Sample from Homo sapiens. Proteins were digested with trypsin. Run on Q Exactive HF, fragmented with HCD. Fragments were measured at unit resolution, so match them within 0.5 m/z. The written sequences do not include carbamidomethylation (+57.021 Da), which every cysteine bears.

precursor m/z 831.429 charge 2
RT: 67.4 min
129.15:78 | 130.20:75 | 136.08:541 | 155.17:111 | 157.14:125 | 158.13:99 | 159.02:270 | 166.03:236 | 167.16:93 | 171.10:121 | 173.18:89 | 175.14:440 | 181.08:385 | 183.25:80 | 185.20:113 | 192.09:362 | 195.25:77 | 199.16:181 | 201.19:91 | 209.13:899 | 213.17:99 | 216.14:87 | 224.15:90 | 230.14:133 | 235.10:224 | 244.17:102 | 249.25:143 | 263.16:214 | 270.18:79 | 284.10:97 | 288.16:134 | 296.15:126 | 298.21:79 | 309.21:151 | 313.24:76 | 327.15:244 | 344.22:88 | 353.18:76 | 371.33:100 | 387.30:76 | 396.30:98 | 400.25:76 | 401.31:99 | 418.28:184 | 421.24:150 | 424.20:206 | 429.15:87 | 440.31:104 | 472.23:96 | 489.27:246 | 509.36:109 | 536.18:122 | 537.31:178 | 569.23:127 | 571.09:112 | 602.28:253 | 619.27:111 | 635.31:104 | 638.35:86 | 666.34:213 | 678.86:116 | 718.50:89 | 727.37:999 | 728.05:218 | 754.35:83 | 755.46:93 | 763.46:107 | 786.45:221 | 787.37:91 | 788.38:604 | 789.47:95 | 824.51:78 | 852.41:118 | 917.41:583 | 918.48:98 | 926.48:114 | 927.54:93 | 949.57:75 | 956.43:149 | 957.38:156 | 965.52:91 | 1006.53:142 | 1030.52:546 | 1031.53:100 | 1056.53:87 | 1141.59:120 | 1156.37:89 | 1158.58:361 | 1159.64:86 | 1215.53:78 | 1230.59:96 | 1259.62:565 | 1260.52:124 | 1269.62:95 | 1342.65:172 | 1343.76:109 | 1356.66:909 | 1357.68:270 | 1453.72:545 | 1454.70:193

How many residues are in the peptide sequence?
14 residues in total.

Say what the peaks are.
175.14,y1+ +R
418.28,y3+ +GW
489.27,y4+ +A
602.28,y5+ +L
788.38,y6+ +W
917.41,y7+ +E
1030.52,y8+ +L
1158.58,y9+ +Q
1259.62,y10+ +T
1356.66,y11+ +P
678.86,y11++
1453.72,y12+ +P
209.13,b2+ +AH
157.14,y1-H2O+
400.25,y3-H2O+
472.23,y4-NH3+
1141.59,y9-NH3+
288.16,b3-H2O+
181.08,a2+
727.37,y12++ or b7-H2O+
159.02,Imm-W
789.47,y6+ 13C
918.48,y7+ 13C
1031.53,y8+ 13C
1159.64,y9+ 13C
1260.52,y10+ 13C
1357.68,y11+ 13C
1454.70,y12+ 13C

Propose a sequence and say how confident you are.
  AHPPTQLEWLAGWR	very strong, 99%

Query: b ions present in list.
b2.